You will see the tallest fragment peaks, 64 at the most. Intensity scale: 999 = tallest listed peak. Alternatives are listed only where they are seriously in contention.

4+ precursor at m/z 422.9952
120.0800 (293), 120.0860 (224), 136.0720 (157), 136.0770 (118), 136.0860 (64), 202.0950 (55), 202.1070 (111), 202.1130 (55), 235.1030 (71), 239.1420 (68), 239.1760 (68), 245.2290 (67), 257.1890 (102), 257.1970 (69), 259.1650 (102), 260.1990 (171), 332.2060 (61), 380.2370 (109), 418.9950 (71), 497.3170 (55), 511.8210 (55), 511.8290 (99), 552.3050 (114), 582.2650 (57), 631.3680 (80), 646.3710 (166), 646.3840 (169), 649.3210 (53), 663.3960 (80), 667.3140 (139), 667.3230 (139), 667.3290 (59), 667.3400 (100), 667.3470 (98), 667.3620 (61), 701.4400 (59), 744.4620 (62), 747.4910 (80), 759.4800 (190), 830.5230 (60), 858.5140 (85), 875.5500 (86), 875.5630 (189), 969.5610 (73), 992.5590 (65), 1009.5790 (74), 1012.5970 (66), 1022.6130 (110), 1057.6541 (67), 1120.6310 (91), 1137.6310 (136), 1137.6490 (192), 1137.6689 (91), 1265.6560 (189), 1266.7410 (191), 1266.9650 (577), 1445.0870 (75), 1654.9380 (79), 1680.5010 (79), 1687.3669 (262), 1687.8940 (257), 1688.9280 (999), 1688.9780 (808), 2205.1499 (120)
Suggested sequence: KQHLRLVFDEYLK
Chance of being right: 99%
Next best: none found
Mods: none
Precursor error: +6.3 ppm
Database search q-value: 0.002
Neutral mass: 1687.952 Da
Order taken from the database: K1-R5, L6-V7, L12-K13
Ion assignments:
mz,ion
120.0800,b2-H2O^2
136.0770,imm Y
239.1420,b2-H2O
260.1990,y2
332.2060,b5^2
380.2370,b6-NH3^2
511.8210,b8^2
552.3050,y4
646.3840,b5-NH3
649.3210,y5-H2O
663.3960,b5
667.3290,y5
759.4800,b6-NH3
858.5140,b7-NH3
875.5630,b7
1022.6130,b8
1120.6310,b9-NH3
1137.6490,b9
1266.7410,b10

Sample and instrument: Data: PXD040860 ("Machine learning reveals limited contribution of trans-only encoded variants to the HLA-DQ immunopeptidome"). Sample source (organism): Homo sapiens. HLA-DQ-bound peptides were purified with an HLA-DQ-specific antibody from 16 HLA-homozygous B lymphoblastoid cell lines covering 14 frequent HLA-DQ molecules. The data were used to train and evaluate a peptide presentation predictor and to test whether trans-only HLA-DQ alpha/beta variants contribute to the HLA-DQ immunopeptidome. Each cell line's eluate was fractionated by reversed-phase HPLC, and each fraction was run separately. HLA-DQ affinity purification with SPVL3 antibody from cell pellets, acid elution, offline C18 RP-HPLC fractionation at pH 2 (2-min fractions), with iRT peptides added; nanoLC C18 gradient, TripleTOF 5600, positive mode IDA with CID. Conditions of this sample: run type: fraction series; strain: IHW09063; material: HLA-homozygous B lymphoblastoid cells; medium: RPMI with 15% fetal bovine serum and sodium pyruvate; extract: HLA-DQ-bound peptides (SPVL3 antibody affinity eluate); fraction: RP-HPLC fraction 22. Sample preparation did not include digestion with a protease. Run on TripleTOF 5600.